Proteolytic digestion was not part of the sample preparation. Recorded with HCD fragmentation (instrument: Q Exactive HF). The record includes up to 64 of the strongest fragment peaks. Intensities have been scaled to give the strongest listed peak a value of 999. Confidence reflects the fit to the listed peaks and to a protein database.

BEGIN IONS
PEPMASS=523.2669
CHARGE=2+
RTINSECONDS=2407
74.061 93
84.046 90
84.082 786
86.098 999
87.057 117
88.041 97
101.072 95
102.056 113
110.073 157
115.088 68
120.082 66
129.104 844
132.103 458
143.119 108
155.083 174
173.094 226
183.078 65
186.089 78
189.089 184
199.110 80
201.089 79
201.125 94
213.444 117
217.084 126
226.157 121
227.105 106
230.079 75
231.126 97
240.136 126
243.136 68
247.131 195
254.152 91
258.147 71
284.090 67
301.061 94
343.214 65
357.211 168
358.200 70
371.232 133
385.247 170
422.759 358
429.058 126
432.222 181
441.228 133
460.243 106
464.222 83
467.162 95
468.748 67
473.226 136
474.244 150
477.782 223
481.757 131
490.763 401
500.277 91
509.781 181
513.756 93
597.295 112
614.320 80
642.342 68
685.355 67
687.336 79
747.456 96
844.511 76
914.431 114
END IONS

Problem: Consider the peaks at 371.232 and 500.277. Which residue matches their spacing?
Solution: The peaks are 129.045 apart, matching glutamate (E) with residue mass 129.043.

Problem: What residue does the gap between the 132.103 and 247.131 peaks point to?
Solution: Spacing 115.028 -> aspartate (D), residue mass 115.027.

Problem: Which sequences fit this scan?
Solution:
1. KELENANDL, probability 0.99

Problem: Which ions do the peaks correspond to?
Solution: immonium E-H2O (84.046) | immonium K-NH3 (84.082) | immonium L/I (86.098) | immonium N (87.057) | immonium D (88.041) | immonium E (102.056) | y1 (132.103) | b2-H2O (240.136) | y2 (247.131) | b2 (258.147) | b3 (371.232) | b4 (500.277) | b5-NH3 (597.295) | b5 (614.320) | b6 (685.355) | b8 (914.431)

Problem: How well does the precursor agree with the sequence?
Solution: The error is +10.0 ppm relative to the theoretical m/z of 523.2617.

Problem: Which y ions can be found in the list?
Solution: y1 and y2.

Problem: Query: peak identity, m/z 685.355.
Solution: It is b6 at m/z 685.355: the first 6 residues (KELENA), charge 1+.